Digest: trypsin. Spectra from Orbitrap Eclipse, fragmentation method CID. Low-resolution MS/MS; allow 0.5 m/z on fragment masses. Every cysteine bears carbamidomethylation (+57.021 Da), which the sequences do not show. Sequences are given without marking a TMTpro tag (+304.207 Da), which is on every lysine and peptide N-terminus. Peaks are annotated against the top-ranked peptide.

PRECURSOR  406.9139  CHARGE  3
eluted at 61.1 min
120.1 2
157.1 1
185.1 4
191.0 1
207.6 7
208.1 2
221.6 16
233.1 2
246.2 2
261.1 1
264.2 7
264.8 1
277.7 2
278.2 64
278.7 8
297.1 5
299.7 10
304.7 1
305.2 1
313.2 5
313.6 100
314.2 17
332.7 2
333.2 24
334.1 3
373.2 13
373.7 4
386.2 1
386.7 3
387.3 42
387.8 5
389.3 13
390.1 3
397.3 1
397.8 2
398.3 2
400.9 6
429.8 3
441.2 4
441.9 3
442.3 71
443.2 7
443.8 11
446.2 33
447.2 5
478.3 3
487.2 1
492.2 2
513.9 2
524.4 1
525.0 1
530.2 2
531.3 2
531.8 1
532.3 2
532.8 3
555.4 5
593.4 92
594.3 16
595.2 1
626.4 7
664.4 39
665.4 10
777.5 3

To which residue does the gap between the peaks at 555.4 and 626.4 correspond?
Delta = 71.0; match: alanine (A) (residue mass 71.0).

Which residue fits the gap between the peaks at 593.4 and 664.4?
Measured gap 71.0 versus residue mass 71.0: a match to alanine (A).

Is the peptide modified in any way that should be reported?
No reportable modification.

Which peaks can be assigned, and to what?
y_2 246.2, y_3 333.2, y_4 446.2, y_5 593.4, y_5²⁺ 297.1, y_6 664.4, y_7 777.5, y_7²⁺ 389.3, b_1 442.3, b_1²⁺ 221.6, b_2 555.4, b_2²⁺ 278.2, b_3 626.4, b_3²⁺ 313.6, b_4²⁺ 387.3, b_5²⁺ 443.8, b_6-H2O²⁺ 478.3, b_1 13C 443.2, y_4 13C 447.2, y_5 13C 594.3, y_6 13C 665.4

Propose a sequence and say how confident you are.
HLAFLSAR
Confidence: very high, 99%
Other candidates: n/a

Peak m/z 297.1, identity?
The peak at m/z 297.1 is y_5²⁺: the last 5 residues (FLSAR), charge 2+.

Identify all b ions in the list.
b1, b2, b3, b4 and b5.

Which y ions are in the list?
y2, y3, y4, y5, y6 and y7.

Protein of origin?
Tricorn protease homolog (KY5_2665c, A0A291Q885), residues 485 to 492.